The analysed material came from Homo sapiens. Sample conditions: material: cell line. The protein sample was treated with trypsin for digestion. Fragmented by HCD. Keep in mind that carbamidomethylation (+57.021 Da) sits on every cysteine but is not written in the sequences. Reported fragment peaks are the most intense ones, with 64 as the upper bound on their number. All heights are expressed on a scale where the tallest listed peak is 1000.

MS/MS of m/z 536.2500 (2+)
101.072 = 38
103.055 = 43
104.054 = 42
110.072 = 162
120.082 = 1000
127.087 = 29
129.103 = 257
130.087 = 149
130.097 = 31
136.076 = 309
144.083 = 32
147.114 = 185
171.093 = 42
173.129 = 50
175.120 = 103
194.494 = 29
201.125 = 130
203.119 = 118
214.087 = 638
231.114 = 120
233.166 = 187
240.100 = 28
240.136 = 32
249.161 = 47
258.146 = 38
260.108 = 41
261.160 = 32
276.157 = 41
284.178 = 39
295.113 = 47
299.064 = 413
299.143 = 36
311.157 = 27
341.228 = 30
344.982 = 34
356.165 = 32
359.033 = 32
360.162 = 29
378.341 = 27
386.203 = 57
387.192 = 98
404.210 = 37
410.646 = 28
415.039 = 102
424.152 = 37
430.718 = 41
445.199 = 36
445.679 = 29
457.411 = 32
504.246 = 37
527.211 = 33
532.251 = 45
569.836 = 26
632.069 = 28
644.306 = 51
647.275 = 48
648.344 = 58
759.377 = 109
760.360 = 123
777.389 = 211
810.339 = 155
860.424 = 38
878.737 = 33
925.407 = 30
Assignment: FM(ox)ELMQEK
Estimated probability: 0.99
Modifications: oxidation on M2
Formula: C46H74N10O15S2
Explained intensity: 43%
Backbone bonds with an ion: 4 of 7
Protein: Golgin subfamily A member 2 (GOLGA2, Q08379)
Residues: 812-819
Precursor neutral mass: 1070.485 Da
Stretches of unproven order: F1-M2, L4-Q6
What each peak is: 101.072 Imm-Q, 104.054 Imm-M, 120.082 Imm-F, 129.103 y1-H2O+, 130.087 y1-NH3+, 147.114 y1+, 231.114 b2-CH4SO+, 258.146 y2-H2O+, 276.157 y2+, 295.113 b2+, 386.203 y3-H2O+, 387.192 y3-NH3+, 424.152 b3+, 504.246 prec-CH4SO++, 648.344 y5+, 759.377 y6-H2O+, 760.360 y6-NH3+, 777.389 y6+, 860.424 y7-CH4SO+